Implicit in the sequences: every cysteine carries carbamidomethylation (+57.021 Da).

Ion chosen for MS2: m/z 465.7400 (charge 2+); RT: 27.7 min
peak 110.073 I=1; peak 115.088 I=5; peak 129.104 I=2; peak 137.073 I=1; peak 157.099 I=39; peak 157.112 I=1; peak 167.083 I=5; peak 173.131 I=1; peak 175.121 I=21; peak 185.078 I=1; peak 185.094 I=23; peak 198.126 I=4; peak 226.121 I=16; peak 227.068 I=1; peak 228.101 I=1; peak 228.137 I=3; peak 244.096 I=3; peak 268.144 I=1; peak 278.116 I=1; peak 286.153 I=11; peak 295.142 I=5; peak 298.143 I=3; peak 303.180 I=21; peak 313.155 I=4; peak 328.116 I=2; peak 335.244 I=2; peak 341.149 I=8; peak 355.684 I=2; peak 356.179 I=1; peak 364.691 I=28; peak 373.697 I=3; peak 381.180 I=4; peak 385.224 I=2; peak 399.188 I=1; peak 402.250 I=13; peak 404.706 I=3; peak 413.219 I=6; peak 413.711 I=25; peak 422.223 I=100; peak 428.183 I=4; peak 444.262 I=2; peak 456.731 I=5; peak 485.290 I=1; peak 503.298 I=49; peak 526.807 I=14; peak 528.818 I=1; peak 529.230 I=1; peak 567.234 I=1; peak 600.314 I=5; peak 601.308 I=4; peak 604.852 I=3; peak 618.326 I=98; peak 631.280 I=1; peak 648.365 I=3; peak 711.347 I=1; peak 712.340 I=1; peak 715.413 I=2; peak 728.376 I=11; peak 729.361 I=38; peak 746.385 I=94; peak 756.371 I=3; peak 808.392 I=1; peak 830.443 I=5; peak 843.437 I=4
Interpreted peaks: y1 +R (175.121) | y2 +Q (303.180) | y3 +V (402.250) | y4 +T (503.298) | y5 +D (618.326) | y6 +Q (746.385) | y6 2+ (373.697) | y7 +P (843.437) | y7 2+ (422.223) | b2 +SP (185.094) | b3 +Q (313.155) | b4 +D (428.183) | b5 +T (529.230) | y1-H2O (157.112) | y2-NH3 (286.153) | y3-NH3 (385.224) | y4-H2O (485.290) | y5-H2O (600.314) | y6-H2O (728.376) | y6-NH3 (729.361) | y6-H2O 2+ (364.691) | y7-H2O 2+ (413.219) | y7-NH3 2+ (413.711) | b2-H2O (167.083) | b3-H2O (295.142) | a2 (157.099) | precursor-H2O 2+ (456.731) | internal PQ-CO (198.126) | internal PQ (226.121) | internal VQ (228.137) | internal QD (244.096) | internal PQD (341.149)
Candidate: SPQDTVQR
Match confidence: 0.99
Modified residues: none
Formula: C37H63N13O15
Share of listed intensity explained: 89%
Cleavages seen: 7 of 7
Source protein: Phosphomannomutase 1 (PMM1, Q92871)
Protein positions: 242-249
Taxon: Homo sapiens
Neutral mass: 929.465 Da
Order not fixed by the main ion series: none

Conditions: This sample is of Homo sapiens origin. Fragmentation technique: HCD.